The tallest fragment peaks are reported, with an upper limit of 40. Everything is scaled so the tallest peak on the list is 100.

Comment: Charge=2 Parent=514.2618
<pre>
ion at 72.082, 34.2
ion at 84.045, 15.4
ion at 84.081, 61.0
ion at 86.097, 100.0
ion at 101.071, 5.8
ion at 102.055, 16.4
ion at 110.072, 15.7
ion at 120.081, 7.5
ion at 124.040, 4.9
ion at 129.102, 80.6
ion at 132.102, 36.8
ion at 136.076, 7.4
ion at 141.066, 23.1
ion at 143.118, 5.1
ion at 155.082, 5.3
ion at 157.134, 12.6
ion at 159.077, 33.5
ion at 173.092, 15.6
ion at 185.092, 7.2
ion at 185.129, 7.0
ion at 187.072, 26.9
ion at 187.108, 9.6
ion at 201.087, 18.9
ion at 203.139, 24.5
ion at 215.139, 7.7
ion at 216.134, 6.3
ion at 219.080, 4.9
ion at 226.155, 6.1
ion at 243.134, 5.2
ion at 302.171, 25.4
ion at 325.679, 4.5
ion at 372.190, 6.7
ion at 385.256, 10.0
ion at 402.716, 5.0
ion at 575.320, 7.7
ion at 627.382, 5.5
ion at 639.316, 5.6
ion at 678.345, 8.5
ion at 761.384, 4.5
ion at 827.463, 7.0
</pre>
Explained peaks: y_1 +L (132.10) | y_2 +A (203.14) | b_2 +GE (187.07) | b_6 (678.35) | y_2-H2O (185.13) | b_7-CH4SO (761.38) | a_2 (159.08) | E-H2O immonium (84.05) | K-NH3 immonium (84.08) | L/I immonium (86.10) | E immonium (102.06) | Y immonium (136.08)
Proposed sequence: GESKYLM[Oxidation]AL (confidence 99%)
PTMs: oxidation on M7 | Calculated monoisotopic mass: 1026.5056 Da | Backbone bonds with an ion: 4 of 8 | Protein match: Methionine aminopeptidase 2 (METAP2, P50579) | Location: 424-432 | Order not shown by the fragments: G1-E2, S3-L6

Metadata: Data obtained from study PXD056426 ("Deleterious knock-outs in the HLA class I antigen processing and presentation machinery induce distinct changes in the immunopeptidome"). This sample is of Homo sapiens origin. Sample details: strain: HAP1; material: cultured cells; extract: HLA class I immunopeptides (W6/32 immunoprecipitation). Which protease was used? None; the peptides were measured undigested. The peptide ions were fragmented by HCD; the mass spectrometer was Q Exactive HF.